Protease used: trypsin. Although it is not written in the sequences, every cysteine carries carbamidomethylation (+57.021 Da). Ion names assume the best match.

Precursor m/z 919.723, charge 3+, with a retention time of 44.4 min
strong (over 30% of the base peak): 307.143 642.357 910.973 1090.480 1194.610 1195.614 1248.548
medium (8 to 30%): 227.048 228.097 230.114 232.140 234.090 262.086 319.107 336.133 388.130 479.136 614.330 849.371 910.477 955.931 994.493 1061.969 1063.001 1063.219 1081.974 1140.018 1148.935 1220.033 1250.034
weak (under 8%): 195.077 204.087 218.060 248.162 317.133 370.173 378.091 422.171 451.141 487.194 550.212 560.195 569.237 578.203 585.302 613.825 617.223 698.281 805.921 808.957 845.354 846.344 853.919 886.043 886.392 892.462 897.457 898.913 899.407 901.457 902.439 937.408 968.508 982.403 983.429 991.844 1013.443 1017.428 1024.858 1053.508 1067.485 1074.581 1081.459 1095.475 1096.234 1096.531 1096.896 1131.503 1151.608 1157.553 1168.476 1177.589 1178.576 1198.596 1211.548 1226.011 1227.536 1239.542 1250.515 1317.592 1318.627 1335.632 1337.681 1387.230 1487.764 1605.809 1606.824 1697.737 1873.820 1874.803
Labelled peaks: y2 at 307.143; y3 at 422.171; y4 at 569.237; y5 at 698.281; y6 at 845.354; y7 at 982.403; y9 at 1168.476; y13 at 1697.737; y13++ at 849.371; y14++ at 898.913; y15++ at 955.931; y16++ at 1013.443; y17++ at 1061.969; y18++ at 1090.480; y19++ at 1140.018; y20++ at 1220.033; y21++ at 1248.548; y22+++ at 886.043; b2 at 262.086; b3 at 319.107; b4 at 479.136; b5 at 578.203; b21++ at 1226.011; y18-H2O++ at 1081.459; y18-NH3++ at 1081.974; y19-NH3++ at 1131.503; y21-H2O++ at 1239.542; b5-H2O at 560.195; b6-H2O at 617.223; a2 at 234.090; a4 at 451.141; a5 at 550.212; internal-CGC at 378.091; y14++ isotope at 899.407
What it could be:
* TCGCVGPDNVPREFGEHFEFDCK - very high
Modified residues: only the fixed ones
Chemical formula: C117H169N33O39S3
Calculated monoisotopic mass: 2756.1418 Da
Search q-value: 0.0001
Protein match: Mucin-2 (MUC2, Q02817)
Protein positions: 4924-4946
Residues the ladder does not order: P11-F14, G15-E16, C22-K23